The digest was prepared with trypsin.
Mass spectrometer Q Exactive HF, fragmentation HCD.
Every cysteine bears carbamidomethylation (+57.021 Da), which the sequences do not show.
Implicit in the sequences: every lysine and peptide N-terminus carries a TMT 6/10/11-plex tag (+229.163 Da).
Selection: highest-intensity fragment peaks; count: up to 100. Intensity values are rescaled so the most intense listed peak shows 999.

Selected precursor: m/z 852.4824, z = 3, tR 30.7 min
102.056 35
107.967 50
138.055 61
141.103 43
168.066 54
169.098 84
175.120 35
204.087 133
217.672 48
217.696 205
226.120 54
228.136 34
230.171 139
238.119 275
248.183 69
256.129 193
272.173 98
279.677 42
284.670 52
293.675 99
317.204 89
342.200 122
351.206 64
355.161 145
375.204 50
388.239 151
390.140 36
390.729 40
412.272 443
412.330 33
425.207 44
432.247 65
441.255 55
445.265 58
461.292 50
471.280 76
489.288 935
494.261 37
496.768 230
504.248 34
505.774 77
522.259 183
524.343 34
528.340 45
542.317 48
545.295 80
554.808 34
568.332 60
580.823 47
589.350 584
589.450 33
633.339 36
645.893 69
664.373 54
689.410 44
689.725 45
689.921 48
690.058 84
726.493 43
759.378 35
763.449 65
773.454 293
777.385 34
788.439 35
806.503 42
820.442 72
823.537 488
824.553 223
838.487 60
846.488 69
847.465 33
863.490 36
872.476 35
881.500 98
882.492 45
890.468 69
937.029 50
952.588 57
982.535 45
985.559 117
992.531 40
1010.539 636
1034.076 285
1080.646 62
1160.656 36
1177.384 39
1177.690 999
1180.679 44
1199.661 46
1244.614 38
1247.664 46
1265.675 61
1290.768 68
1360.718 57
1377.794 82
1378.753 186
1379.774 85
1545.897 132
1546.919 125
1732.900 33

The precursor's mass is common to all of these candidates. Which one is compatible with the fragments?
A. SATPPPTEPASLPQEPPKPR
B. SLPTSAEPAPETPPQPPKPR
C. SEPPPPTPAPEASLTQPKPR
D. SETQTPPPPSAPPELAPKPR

A. In terms of matched b and y ions, the counts are 26 for A, 7 for B, 4 for C and 4 for D.

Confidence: confident
Peak identities:
- y1, 175.120
- y2, 272.173
- y4, 726.493
- y5, 823.537
- y5(2+), 412.272
- y6, 952.588
- y7, 1080.646
- y8, 1177.690
- y8(2+), 589.350
- y9, 1290.768
- y9(2+), 645.893
- y10, 1377.794
- y10(2+), 689.410
- y12, 1545.897
- y12(2+), 773.454
- y15(2+), 937.029
- y16(2+), 985.559
- y17(2+), 1034.076
- y17(3+), 689.725
- b1, 317.204
- b2, 388.239
- b3, 489.288
- b7, 881.500
- b8, 1010.539
- b11, 1265.675
- b12, 1378.753
- b15, 1732.900
- y5-NH3, 806.503
- y8-NH3, 1160.656
- b3-H2O, 471.280
- b4-H2O, 568.332
- b7-H2O, 863.490
- b8-H2O, 992.531
- b11-H2O, 1247.664
- b12-H2O, 1360.718
- a3, 461.292
- p-H2O(3+), 846.488
- int(PA-CO), 141.103
- int(PA), 169.098
- int(PQ), 226.120
- int(PAS-H2O), 238.119
- int(PAS), 256.129
- int(PQE), 355.161
- int(PPTE), 425.207
- int(PPPTE), 522.259
- Imm-E, 102.056
- intact tag, 230.171
- y17(3+) iso1, 690.058